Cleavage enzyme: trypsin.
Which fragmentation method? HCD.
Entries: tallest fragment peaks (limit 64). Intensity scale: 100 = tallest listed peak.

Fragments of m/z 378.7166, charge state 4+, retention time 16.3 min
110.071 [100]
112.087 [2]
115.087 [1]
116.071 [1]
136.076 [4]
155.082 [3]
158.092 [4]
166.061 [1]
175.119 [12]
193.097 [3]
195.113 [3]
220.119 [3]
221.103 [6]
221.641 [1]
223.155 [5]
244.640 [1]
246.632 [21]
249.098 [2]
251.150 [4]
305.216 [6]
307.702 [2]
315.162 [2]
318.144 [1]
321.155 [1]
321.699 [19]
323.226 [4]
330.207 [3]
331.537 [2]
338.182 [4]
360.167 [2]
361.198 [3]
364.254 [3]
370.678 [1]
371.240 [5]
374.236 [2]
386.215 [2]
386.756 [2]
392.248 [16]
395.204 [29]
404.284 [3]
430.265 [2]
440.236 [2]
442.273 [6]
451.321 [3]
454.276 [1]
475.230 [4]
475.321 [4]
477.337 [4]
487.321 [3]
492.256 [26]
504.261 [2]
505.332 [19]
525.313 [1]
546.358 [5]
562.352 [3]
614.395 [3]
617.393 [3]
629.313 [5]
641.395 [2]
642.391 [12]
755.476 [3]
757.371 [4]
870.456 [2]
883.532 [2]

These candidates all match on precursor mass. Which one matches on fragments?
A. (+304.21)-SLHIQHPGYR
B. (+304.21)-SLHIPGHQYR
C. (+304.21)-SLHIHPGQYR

(+304.21)-SLHIQHPGYR, candidate A. Match counts for b and y ions: 17 for A, 10 for B and 10 for C.

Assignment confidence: almost certain, 99%
Fragment ions: 175.119 y1 | 338.182 y2 | 395.204 y3 | 492.256 y4 | 246.632 y4++ | 629.313 y5 | 315.162 y5++ | 757.371 y6 | 870.456 y7 | 504.261 y8++ | 392.248 b1 | 505.332 b2 | 642.391 b3 | 321.699 b3++ | 755.476 b4 | 883.532 b5 | 442.273 b5++ | 158.092 y1-NH3 | 321.155 y2-NH3 | 475.230 y4-NH3 | 370.678 y6-NH3++ | 487.321 b2-H2O | 364.254 a1 | 477.337 a2 | 614.395 a3 | 155.082 int. PG | 223.155 int. LH-CO | 251.150 int. LH | 318.144 int. PGY | 110.071 H immonium | 112.087 R-NH3 immonium | 136.076 Y immonium | 305.216 intact tag